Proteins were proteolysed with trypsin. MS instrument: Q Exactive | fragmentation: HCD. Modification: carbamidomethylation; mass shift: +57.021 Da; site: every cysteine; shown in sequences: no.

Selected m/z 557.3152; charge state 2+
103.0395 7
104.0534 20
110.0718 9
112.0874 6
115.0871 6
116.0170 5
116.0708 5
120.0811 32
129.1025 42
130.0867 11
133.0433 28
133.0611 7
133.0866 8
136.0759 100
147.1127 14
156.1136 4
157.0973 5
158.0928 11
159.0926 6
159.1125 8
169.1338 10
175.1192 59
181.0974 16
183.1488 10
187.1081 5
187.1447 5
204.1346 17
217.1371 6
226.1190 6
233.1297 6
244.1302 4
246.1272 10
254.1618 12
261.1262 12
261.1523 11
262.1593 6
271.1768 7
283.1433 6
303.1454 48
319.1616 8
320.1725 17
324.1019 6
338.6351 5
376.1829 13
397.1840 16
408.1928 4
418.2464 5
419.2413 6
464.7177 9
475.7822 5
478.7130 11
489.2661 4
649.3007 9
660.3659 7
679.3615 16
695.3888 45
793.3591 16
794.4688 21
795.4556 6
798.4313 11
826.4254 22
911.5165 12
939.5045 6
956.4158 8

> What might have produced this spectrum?
1. YRVPYFIR, probability 99%

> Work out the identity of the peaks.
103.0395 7 ?
104.0534 20 ?
110.0718 9 ?
112.0874 6 immonium R-NH3
115.0871 6 ?
116.0170 5 ?
116.0708 5 ?
120.0811 32 immonium F
129.1025 42 ?
130.0867 11 ?
133.0433 28 ?
133.0611 7 ?
133.0866 8 ?
136.0759 100 immonium Y
147.1127 14 ?
156.1136 4 ?
157.0973 5 ?
158.0928 11 y1-NH3
159.0926 6 ?
159.1125 8 ?
169.1338 10 ?
175.1192 59 y1
181.0974 16 ?
183.1488 10 ?
187.1081 5 ?
187.1447 5 ?
204.1346 17 ?
217.1371 6 ?
226.1190 6 ?
233.1297 6 PY-CO internal
244.1302 4 ?
246.1272 10 ?
254.1618 12 ?
261.1262 12 PY internal
261.1523 11 ?
262.1593 6 ?
271.1768 7 y2-NH3
283.1433 6 ?
303.1454 48 b2-NH3
319.1616 8 ?
320.1725 17 b2
324.1019 6 ?
338.6351 5 ?
376.1829 13 ?
397.1840 16 ?
408.1928 4 PYF internal
418.2464 5 y3-NH3
419.2413 6 b3
464.7177 9 ?
475.7822 5 y7^2+
478.7130 11 ?
489.2661 4 ?
649.3007 9 ?
660.3659 7 ?
679.3615 16 b5
695.3888 45 y5
793.3591 16 ?
794.4688 21 ?
795.4556 6 ?
798.4313 11 a6
826.4254 22 b6
911.5165 12 a7
939.5045 6 b7
956.4158 8 ?